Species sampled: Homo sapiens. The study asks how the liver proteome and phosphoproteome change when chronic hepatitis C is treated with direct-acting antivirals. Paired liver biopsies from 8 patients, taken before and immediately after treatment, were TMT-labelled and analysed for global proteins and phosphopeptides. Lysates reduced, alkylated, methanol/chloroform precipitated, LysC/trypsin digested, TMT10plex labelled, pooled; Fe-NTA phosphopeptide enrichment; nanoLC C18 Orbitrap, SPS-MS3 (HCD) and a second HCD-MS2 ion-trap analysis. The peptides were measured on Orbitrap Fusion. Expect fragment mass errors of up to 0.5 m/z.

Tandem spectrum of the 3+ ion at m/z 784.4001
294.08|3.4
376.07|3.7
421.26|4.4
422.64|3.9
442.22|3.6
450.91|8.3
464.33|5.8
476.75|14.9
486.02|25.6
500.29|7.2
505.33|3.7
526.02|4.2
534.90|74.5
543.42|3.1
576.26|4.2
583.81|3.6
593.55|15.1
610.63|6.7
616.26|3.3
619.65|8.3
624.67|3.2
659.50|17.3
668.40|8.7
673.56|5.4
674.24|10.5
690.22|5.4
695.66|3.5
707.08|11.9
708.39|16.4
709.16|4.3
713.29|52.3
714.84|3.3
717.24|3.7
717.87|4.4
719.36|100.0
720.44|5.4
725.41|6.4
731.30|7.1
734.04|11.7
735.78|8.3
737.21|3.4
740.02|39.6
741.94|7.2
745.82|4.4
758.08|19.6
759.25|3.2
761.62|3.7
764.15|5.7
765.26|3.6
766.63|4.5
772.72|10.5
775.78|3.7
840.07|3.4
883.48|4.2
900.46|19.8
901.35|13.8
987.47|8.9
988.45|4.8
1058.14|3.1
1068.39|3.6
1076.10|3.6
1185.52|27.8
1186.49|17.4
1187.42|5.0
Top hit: [TMT6plex]-K[TMT6plex]SS[Phospho]TGS[Phospho]PTSPLNAEK[TMT6plex] - toss-up; [TMT6plex]-K[TMT6plex]S[Phospho]STGS[Phospho]PTSPLNAEK[TMT6plex] - long shot; [TMT6plex]-K[TMT6plex]SST[Phospho]GS[Phospho]PTSPLNAEK[TMT6plex] - long shot
Species: Homo sapiens
Precursor neutral mass: 2350.178 Da
Ions assigned (best match):
294.08|3.4 <?>
376.07|3.7 <y1>
421.26|4.4 <?>
422.64|3.9 <b4-H3PO4^2+>
442.22|3.6 <?>
450.91|8.3 <y6^2+>
464.33|5.8 <?>
476.75|14.9 <?>
486.02|25.6 <?>
500.29|7.2 <?>
505.33|3.7 <y2>
526.02|4.2 <?>
534.90|74.5 <b6-H3PO4^2+>
543.42|3.1 <?>
576.26|4.2 <y3>
583.81|3.6 <?>
593.55|15.1 <y9^2+>
610.63|6.7 <?>
616.26|3.3 <?>
619.65|8.3 <?>
624.67|3.2 <?>
659.50|17.3 <?>
668.40|8.7 <?>
673.56|5.4 <?>
674.24|10.5 <?>
690.22|5.4 <y4>
695.66|3.5 <?>
707.08|11.9 <y12-H3PO4^2+>
708.39|16.4 <?>
709.16|4.3 <?>
713.29|52.3 <?>
714.84|3.3 <?>
717.24|3.7 <?>
717.87|4.4 <?>
719.36|100.0 <?>
720.44|5.4 <?>
725.41|6.4 <?>
731.30|7.1 <?>
734.04|11.7 <?>
735.78|8.3 <?>
737.21|3.4 <?>
740.02|39.6 <?>
741.94|7.2 <?>
745.82|4.4 <?>
758.08|19.6 <?>
759.25|3.2 <?>
761.62|3.7 <?>
764.15|5.7 <?>
765.26|3.6 <?>
766.63|4.5 <?>
772.72|10.5 <?>
775.78|3.7 <?>
840.07|3.4 <?>
883.48|4.2 <?>
900.46|19.8 <y6>
901.35|13.8 <?>
987.47|8.9 <y7>
988.45|4.8 <?>
1058.14|3.1 <?>
1068.39|3.6 <b6-H3PO4>
1076.10|3.6 <?>
1185.52|27.8 <y9>
1186.49|17.4 <y9 13C>
1187.42|5.0 <?>